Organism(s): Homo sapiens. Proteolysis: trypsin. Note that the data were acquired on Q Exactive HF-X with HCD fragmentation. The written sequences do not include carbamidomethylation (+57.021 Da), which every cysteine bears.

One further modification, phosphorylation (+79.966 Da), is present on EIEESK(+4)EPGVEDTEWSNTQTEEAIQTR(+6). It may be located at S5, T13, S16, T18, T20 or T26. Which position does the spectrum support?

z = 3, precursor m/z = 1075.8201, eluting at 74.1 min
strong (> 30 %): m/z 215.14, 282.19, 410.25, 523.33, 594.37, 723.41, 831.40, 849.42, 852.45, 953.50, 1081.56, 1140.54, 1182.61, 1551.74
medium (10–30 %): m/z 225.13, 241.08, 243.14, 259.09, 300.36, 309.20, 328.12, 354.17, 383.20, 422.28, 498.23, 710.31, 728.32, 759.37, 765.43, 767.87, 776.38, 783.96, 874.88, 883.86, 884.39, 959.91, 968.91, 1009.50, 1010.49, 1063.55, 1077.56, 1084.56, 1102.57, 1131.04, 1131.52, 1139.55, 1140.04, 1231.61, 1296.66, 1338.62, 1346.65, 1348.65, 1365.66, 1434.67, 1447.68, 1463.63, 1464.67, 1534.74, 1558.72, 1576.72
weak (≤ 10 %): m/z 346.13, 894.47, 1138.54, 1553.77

Result: site S16, EIEESK(+4)EPGVEDTEWS(ph)NTQTEEAIQTR(+6). The site that agrees with y10 at 1182.61 and y11 at 1296.66 is S16 and not T18. S16 fits b13 at 1447.68 and b14 at 1576.72; the alternative, T13, fails to. ion(s): y8 at 953.50, y9 at 1081.56 and y10 at 1182.61 | fits: S16 | does not fit: T20.

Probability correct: 99%
Fragment annotation: 282.19 y2, 410.25 y3, 523.33 y4, 594.37 y5, 723.41 y6, 852.45 y7, 953.50 y8, 1081.56 y9, 1182.61 y10, 1296.66 y11, 243.14 b2, 849.42 b7, 1102.57 b10, 1231.61 b11, 1447.68 b13, 1576.72 b14, 1063.55 y9-H2O, 1365.66 y12-H3PO4, 1551.74 y13-H3PO4, 776.38 y13-H3PO4^2, 1140.04 y20-H3PO4^2, 225.13 b2-H2O, 354.17 b3-H2O, 831.40 b7-H2O, 1084.56 b10-H2O, 1558.72 b14-H2O, 215.14 a2, 241.08 internal-EE-H2O, 259.09 internal-EE, 328.12 internal-EES-H2O, 346.13 internal-EES, 383.20 internal-EPGV, 1140.54 y20-H3PO4^2 isotope